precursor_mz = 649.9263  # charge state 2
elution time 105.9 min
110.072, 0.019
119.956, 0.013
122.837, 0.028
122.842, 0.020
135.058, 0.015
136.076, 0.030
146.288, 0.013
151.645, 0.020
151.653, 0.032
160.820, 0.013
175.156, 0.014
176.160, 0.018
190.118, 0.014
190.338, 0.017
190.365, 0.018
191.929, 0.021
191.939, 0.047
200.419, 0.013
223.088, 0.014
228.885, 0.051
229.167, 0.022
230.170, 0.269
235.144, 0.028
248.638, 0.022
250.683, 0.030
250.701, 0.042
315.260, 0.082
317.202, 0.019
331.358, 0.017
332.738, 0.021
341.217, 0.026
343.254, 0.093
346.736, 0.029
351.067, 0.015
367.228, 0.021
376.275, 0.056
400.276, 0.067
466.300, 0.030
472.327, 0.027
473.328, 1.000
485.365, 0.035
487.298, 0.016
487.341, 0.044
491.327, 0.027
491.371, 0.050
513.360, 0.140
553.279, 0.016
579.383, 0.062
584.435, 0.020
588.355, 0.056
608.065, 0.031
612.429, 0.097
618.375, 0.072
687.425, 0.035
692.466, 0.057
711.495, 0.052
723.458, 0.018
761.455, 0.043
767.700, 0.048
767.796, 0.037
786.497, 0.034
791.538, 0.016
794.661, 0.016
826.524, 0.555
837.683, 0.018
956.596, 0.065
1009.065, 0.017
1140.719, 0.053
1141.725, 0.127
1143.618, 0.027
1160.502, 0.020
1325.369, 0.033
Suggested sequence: [+229.1629]-IGIVVDPK[+229.1629]
P(correct): 99%
Mods: a TMT 6/10/11-plex tag on the N-terminus and a TMT 6/10/11-plex tag on K8 | Molecular formula: C55[13C]8H109N11[15N]2O15 | Theoretical neutral mass: 1297.8375 Da | Bond coverage: 7 of 7 | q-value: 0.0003 | Measured neutral mass: 1297.838 Da | Residues whose order the peaks leave open: none
Fragment ions: y2 473.328, b6 826.524, cleaved tag 230.170, b3 513.360, b4 612.429, b1 343.254, a1 315.260, b2 400.276, y7 956.596, y1 376.275, y3 588.355, b5 711.495, a3 485.365, y4 687.425, y5 786.497, a4 584.435

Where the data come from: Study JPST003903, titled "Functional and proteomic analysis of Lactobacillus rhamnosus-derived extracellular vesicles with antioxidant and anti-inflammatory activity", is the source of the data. Derived from Lacticaseibacillus rhamnosus. The peptides come from proteins digested with trypsin. MS/MS fragmentation: HCD.